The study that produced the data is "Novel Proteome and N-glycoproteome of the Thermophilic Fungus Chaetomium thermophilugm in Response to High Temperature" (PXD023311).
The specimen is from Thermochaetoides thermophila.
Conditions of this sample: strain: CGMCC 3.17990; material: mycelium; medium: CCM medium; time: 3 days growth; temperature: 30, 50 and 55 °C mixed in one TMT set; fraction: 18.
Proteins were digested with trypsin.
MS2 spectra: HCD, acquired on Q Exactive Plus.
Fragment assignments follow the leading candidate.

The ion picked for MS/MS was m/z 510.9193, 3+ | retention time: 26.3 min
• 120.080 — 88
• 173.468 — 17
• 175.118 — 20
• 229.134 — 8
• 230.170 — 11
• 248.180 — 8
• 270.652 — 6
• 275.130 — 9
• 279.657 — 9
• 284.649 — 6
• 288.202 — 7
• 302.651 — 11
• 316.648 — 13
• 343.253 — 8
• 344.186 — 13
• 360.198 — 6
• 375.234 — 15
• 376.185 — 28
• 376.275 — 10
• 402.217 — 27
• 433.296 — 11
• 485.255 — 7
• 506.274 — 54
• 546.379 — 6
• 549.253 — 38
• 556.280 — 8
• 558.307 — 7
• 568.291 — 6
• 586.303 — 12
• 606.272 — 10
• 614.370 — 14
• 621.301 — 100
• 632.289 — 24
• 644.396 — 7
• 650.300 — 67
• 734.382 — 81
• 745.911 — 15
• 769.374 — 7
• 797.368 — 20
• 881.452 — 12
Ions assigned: immonium F at 120.080; y1 at 175.118; intact tag at 230.170; y3 at 375.234; int FLD at 376.185; b2 at 402.217; b3-CH4SO at 485.255; y4 at 506.274; b3 at 549.253; b4-CH4SO at 586.303; y5 at 621.301; b4-H2O at 632.289; b4 at 650.300; y6 at 734.382; a5 at 769.374; b5 at 797.368; y7 at 881.452
Suggested sequence: [TMT6plex]-DGM[Oxidation]TFLDMTVR (confidence 99%)
Calculated monoisotopic mass: 1529.7421 Da
Error: -3.9 ppm
Explained intensity: 74%
Bonds covered: 8 of 10
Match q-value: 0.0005
Protein: UTP--glucose-1-phosphate uridylyltransferase (CTHT_0053750, G0SBJ0)
Position in protein: 230-240
Taxon: Chaetomium thermophilum
Measured neutral mass: 1529.736 Da